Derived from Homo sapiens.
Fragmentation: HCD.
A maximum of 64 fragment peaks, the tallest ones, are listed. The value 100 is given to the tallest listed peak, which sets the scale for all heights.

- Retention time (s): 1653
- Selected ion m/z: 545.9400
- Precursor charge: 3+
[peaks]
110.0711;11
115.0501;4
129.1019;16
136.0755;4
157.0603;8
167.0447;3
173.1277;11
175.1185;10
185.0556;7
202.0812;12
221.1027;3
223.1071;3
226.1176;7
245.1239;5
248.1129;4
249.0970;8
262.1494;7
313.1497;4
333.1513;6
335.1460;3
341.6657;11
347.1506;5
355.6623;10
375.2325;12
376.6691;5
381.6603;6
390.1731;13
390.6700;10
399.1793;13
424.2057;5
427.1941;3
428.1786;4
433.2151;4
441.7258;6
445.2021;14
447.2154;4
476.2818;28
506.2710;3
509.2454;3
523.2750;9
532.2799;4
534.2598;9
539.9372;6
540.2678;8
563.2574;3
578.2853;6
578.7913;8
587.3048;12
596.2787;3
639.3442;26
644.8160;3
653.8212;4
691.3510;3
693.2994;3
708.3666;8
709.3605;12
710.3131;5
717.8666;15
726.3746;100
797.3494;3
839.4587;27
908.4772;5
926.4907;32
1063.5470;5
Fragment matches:
ion	m/z
y1 +R	175.12
y2 +S	262.15
y3 +L	375.23
y4 +T	476.28
y5 +Y	639.34
y6 +S	726.37
y7 +I	839.46
y8 +S	926.49
y9 +H	1063.55
y9 2+	532.28
y11 2+ +DQ	653.82
y12 2+ +K	717.87
b2 +SN	202.08
b4 +KD	445.20
b4 2+	223.11
b6 +QH	710.31
b6 2+	355.66
b7 +S	797.35
b7 2+	399.18
y2-NH3	245.12
y6-H2O	708.37
y8-H2O	908.48
y9-H2O 2+	523.28
y10-H2O 2+	587.30
y11-H2O 2+	644.82
b2-NH3	185.06
b3-NH3	313.15
b4-H2O	427.19
b4-NH3	428.18
b6-NH3	693.30
b6-NH3 2+	347.15
b7-H2O 2+	390.17
b7-NH3 2+	390.67
prec-H2O 3+	539.94
prec-NH3 3+	540.27
internal KDQH	509.25
Imm-H	110.07
Imm-Y	136.08
What it could be: {"SNKDQHSISYTLSR": "99%"}
PTMs: none; Bond coverage: 12 of 13; Protein match: E3 ubiquitin-protein ligase pellino homolog 1 (PELI1, Q96FA3); Neutral mass: 1634.798 Da